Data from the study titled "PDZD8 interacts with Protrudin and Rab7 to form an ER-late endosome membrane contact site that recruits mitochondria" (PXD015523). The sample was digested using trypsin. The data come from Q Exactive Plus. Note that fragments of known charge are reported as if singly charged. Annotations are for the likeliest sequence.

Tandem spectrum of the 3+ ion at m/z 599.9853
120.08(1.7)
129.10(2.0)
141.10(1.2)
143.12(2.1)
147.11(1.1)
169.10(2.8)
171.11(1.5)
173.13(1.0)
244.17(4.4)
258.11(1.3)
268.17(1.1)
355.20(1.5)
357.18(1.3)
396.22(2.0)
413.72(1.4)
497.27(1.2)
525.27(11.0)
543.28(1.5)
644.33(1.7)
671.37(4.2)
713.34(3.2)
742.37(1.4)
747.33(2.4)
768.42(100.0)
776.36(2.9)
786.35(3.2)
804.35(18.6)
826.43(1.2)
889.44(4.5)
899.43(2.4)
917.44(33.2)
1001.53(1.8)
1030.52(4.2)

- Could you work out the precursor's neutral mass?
  From (m/z − 1.00728) × 3 we get 1796.934 Da.

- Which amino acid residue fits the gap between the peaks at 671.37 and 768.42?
  It works out to 97.05, which fits proline (P) (residue mass 97.05).

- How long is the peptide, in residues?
  16 residues long.

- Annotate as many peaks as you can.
  y7 at 768.42; b8 at 917.44; b7 at 804.35; b5-H2O at 525.27; a8 at 889.44; y2 at 244.17; y6 at 671.37; b9 at 1030.52; b7-H2O at 786.35; a7 at 776.36; int PA at 169.10; b8-H2O at 899.43; a2 at 143.12; y1-H2O at 129.10; b4-H2O at 396.22; b6 at 644.33; y3-H2O at 355.20; b2 at 171.11; b5 at 543.28; int VQE at 357.18; int QE at 258.11; int PA-CO at 141.10; b15 2+ at 826.43; y1 at 147.11; int PAV at 268.17

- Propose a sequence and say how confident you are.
  GLDKETC(cam)LIPAVQEPK (firm, 99%)

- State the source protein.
  Ubiquitin conjugation factor E4 A (UBE4A, Q14139), residues 484 to 499.